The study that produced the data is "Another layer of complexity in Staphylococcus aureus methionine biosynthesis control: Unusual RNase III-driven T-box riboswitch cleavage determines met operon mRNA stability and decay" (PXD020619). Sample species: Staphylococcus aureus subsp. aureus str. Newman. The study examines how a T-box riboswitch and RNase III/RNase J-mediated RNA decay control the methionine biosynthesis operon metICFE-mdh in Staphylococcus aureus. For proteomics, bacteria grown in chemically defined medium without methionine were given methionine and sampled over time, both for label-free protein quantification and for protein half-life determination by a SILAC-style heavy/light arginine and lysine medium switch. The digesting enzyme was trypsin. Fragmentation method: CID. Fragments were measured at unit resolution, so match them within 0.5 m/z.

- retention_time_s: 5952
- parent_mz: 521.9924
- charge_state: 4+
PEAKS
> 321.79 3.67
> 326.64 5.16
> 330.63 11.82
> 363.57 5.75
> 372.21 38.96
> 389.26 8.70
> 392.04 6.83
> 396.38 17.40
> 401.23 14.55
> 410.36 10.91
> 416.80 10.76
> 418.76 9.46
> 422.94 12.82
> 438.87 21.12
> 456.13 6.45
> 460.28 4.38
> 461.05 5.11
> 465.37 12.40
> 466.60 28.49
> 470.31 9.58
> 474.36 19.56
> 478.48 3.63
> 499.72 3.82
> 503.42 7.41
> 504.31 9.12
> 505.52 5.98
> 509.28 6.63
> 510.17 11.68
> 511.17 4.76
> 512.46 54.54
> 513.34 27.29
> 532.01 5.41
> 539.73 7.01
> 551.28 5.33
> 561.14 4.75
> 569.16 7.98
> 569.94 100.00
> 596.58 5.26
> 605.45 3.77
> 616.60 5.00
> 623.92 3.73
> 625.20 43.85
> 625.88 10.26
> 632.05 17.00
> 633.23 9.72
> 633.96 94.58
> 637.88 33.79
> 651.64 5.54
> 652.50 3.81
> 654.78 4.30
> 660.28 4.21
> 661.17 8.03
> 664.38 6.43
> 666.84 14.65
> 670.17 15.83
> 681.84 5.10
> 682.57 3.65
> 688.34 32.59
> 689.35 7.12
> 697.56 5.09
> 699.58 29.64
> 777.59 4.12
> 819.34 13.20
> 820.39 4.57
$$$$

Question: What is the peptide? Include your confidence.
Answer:
- SSGHDGFMQDFVLLNHDR[Label:13C(6)15N(4)] | confident, 99%

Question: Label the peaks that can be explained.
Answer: [(389.26, "y6++"), (410.36, "b8++"), (438.87, "y7++"), (465.37, "b9-H2O++"), (474.36, "b9++"), (512.46, "y8++"), (551.28, "y4"), (569.94, "y9++"), (633.96, "y10++"), (637.88, "y16+++"), (654.78, "b12++"), (664.38, "y5"), (666.84, "y17+++"), (670.17, "b7-H2O"), (688.34, "b7"), (689.35, "b7 isotope"), (699.58, "y11++"), (819.34, "b8"), (820.39, "b8 isotope")]

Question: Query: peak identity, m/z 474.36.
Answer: The ion observed at m/z 474.36 is b9++. It represents the first 9 residues (SSGHDGFMQ), charge 2+.